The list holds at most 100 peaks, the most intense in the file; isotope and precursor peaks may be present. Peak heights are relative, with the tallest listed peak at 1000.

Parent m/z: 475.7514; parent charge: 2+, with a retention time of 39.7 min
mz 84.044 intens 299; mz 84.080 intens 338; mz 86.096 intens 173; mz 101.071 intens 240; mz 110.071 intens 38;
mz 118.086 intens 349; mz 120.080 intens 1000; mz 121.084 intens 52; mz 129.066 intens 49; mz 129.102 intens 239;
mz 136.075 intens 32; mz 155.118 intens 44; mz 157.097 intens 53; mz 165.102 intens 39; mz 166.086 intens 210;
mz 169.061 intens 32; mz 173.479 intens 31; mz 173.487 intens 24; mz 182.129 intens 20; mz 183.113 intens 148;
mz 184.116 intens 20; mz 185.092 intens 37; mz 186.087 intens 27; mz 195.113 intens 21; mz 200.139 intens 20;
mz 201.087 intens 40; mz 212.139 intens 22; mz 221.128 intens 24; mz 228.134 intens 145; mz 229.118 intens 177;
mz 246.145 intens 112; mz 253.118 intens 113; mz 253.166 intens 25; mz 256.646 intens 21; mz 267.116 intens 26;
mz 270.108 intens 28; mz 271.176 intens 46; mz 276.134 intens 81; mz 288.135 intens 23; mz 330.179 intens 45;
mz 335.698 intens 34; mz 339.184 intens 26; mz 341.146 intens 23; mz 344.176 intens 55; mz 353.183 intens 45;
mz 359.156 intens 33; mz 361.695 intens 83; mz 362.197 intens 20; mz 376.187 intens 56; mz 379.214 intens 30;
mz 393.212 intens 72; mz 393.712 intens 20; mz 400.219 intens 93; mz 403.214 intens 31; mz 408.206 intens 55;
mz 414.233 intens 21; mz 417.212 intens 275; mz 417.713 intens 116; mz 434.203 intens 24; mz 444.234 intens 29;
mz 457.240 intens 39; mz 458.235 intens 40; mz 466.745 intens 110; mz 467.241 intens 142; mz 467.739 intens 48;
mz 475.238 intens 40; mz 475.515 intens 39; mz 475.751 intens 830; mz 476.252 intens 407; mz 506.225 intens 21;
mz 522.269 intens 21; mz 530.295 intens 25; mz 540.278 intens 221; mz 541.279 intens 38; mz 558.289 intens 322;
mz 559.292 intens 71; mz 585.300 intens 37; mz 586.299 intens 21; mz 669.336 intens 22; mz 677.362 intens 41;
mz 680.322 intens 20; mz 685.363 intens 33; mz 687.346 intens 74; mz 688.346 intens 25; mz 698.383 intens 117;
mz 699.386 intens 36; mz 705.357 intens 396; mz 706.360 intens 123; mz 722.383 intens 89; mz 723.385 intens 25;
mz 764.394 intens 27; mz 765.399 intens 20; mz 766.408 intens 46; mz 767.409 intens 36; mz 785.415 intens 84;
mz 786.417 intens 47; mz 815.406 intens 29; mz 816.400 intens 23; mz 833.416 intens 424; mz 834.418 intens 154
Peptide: KAAEGTFQV (very high, 99%)
Modifications: none
Formula: C42H67N11O14
Monoisotopic mass: 949.4869 Da
Backbone bonds with an ion: 7 of 8
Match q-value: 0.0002
Protein: Thrombospondin type-1 domain-containing protein 1 (THSD1, Q9NS62)
Residues: 139-147
Observed mass: 949.488 Da
What each peak is: 120.080 F immonium; 475.751 parent(2+); 833.416 b8; 476.252 y4-H2O; 705.357 b7; 118.086 y1; 84.080 K-NH3 immonium; 558.289 b6; 84.044 E-H2O immonium; 417.212 b8(2+); 101.071 Q immonium; 540.278 b6-H2O; 229.118 y2-NH3; 834.418 b8 isotope; 183.113 b2-NH3; 228.134 y2-H2O; 467.241 parent-NH3(2+); 706.360 b7 isotope; 417.713 b8(2+) isotope; 246.145 y2; 466.745 parent-H2O(2+); 400.219 b4; 276.134 internal FQ; 687.346 b7-H2O; 393.212 y3; 559.292 b6 isotope; 376.187 y3-NH3; 408.206 b8-H2O(2+); 344.176 b7-H2O(2+); 121.084 F immonium isotope; 467.739 parent-NH3(2+) isotope; 271.176 b3; 353.183 b7(2+); 677.362 a7; 201.087 internal AE; 457.240 b5; 541.279 b6-H2O isotope; 359.156 internal AEGT; 815.406 b8-H2O; 688.346 b7-H2O isotope; 530.295 a6; 253.166 b3-H2O; 434.203 internal GTFQ; 680.322 y6; 182.129 b2-H2O; 184.116 b2-NH3 isotope; 200.139 b2

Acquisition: The sample originates from Homo sapiens. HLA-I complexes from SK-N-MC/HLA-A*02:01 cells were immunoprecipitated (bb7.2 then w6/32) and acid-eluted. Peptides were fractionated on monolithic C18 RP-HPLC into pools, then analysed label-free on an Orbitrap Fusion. Sample conditions: run type: fraction series; strain: SK-N-MC expressing HLA-A*02:01; material: cells; health: Ewing sarcoma; treatment: interferon gamma; dose: 100 IU/mL; time: 24 h; extract: HLA class I peptides (bb7.2 immunoprecipitation); fraction: 5. Digestion enzyme: none used. How were the spectra acquired? On Orbitrap Fusion, using HCD.